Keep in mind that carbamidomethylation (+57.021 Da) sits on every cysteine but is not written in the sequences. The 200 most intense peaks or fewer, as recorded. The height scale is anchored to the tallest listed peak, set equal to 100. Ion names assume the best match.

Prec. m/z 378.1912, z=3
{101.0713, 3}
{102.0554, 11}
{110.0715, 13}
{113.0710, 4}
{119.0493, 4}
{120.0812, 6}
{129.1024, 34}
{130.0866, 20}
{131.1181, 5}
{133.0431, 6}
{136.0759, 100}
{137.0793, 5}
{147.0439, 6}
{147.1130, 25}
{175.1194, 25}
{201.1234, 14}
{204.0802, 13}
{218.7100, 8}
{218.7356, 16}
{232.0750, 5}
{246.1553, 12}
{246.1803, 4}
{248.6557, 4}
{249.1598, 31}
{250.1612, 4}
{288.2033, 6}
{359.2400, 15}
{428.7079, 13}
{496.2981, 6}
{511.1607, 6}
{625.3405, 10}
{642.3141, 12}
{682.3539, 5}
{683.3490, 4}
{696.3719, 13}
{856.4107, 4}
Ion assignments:
y1 +R 175.1194
y2 +A 246.1553
y3 +L 359.2400
y4 +H 496.2981
y4++ 248.6557
y5 +E 625.3405
y6 +A 696.3719
y7 +C 856.4107
y7++ 428.7079
a2 249.1598
internal CA-CO 204.0802
internal CA 232.0750
immonium E 102.0554
immonium H 110.0715
immonium C(cam) 133.0431
immonium Y 136.0759
immonium Y 13C 137.0793
a2 13C 250.1612
Suggested sequence: YICAEHLAR (99%)
Calculated mass: 1131.5495 Da
Error: +2.0 ppm
Explained intensity: 62%
Backbone bonds with an ion: 7 of 8
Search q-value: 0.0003
Source protein: Apolipoprotein(a) (LPA, P08519)
Residues: 1973-1981

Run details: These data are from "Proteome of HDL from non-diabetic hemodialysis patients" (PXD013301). Organism(s): Homo sapiens. The study characterises the protein composition of HDL particles isolated from plasma of non-diabetic hemodialysis patients and compares it with HDL from healthy potential kidney donors. Label-free quantification identifies HDL proteins that are more or less abundant in hemodialysis patients. Recorded for this sample: material: HDL from plasma; clinical group: hemodialysis, non-diabetic. The digest was prepared with trypsin. The mass spectrometer used for acquisition was Q Exactive.